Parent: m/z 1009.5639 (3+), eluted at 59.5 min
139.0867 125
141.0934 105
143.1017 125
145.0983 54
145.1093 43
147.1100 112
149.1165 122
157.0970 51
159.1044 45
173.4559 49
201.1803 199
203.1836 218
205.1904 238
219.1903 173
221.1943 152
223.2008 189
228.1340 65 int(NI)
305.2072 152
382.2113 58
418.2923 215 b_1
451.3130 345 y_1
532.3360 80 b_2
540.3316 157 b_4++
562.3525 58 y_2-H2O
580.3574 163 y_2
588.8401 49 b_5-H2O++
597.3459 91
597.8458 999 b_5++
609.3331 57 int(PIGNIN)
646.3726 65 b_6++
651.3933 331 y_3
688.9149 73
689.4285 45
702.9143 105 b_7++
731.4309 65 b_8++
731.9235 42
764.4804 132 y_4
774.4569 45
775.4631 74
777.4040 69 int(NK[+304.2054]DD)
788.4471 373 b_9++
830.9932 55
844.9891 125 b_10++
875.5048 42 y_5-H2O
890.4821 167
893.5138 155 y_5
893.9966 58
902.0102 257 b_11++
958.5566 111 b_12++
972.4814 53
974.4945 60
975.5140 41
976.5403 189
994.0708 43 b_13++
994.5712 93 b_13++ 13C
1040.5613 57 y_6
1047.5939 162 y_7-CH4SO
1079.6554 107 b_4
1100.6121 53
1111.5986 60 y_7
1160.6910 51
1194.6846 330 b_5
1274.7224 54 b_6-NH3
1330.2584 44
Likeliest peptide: [+304.2054]-LNK[+304.2054]DDPIGNINLAM[+15.9949]EIAEK[+304.2054]
Confidence: 0.99
Other candidates: nothing close
Molecular formula: C111[13C]21H224N33[15N]3O41S
Monoisotopic mass: 3025.6886 Da
Precursor mass error: -6.2 ppm
Matched intensity: 60%
Bond coverage: 17 of 18
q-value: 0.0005
Protein: Actinin alpha 2 (ACTN2, A0A8D1QD64)
Position in protein: 203-221
Measured neutral mass: 3025.670 Da
Order taken from the database: K3-D4

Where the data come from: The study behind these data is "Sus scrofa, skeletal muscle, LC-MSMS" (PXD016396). The analysed material came from Sus scrofa domesticus. Recorded for this sample: run type: fraction series; strain: Duroc x Landrace x Large White crossbred; material: longissimus dorsi skeletal muscle; multiplexed diets: control (1.31% lysine), lysine deficiency (0.83% lysine), lysine rescue, pooled reference; fraction: 14. Protease: trypsin. Instrument used: Orbitrap Fusion. Fragmentation used: HCD.